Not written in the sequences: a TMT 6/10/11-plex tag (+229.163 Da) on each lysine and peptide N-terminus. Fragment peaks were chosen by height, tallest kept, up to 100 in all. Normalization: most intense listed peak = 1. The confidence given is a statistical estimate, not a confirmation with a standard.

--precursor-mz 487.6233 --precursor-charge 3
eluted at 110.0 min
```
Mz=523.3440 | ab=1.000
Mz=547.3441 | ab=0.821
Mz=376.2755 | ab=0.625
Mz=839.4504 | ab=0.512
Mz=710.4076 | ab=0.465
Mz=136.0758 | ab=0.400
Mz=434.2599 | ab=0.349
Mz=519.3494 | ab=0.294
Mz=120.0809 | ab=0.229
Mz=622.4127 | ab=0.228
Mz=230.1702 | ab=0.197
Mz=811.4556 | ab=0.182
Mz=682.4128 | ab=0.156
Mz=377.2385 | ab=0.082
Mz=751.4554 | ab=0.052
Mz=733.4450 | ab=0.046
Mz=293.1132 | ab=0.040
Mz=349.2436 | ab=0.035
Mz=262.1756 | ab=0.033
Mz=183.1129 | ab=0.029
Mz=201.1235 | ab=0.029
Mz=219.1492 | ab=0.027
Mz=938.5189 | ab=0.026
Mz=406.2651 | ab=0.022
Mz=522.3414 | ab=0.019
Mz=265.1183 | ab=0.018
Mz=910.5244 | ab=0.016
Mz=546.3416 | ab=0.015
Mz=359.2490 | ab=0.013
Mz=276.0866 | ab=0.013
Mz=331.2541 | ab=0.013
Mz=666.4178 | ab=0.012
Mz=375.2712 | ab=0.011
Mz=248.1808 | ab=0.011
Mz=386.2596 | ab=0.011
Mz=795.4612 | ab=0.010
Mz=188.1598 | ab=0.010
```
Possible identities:
#1 FGLYEVFK, 0.99
Chemical formula: C67[13C]8H111N11[15N]2O16 | Calculated monoisotopic mass: 1459.8481 Da | Intensity explained: 97% | Species: Drosophila melanogaster | Precursor neutral mass: 1459.848 Da | Order taken from the database: none
Interpreted peaks: {"y1": 376.2755, "y2": 523.3440, "y2 2+": 262.1756, "y3": 622.4127, "y4": 751.4554, "b1": 377.2385, "b2": 434.2599, "b3": 547.3441, "b4": 710.4076, "b5": 839.4504, "b6": 938.5189, "y1-NH3": 359.2490, "y4-H2O": 733.4450, "a1": 349.2436, "a2": 406.2651, "a3": 519.3494, "a4": 682.4128, "a5": 811.4556, "a6": 910.5244, "int YE-CO": 265.1183, "int YE": 293.1132, "imm F": 120.0809, "imm Y": 136.0758, "cleaved tag": 230.1702}

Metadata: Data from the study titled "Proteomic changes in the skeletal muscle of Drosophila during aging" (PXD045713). Source organism: Drosophila melanogaster. Thoraces (50 per sample) homogenised in 8 M urea, LysC/trypsin digestion, TMT 10-plex labelling, pooled, basic pH reverse-phase fractionation, acidic pH C18 nanoLC-MS/MS on Orbitrap Fusion, data-dependent HCD. The sample: run type: fraction series; strain: w1118; material: thorax (skeletal muscle), male; mixed conditions: age 1 week and 8 weeks; fraction: 15. Proteolysis was carried out with trypsin. MS2 spectra: HCD, acquired on Orbitrap Fusion.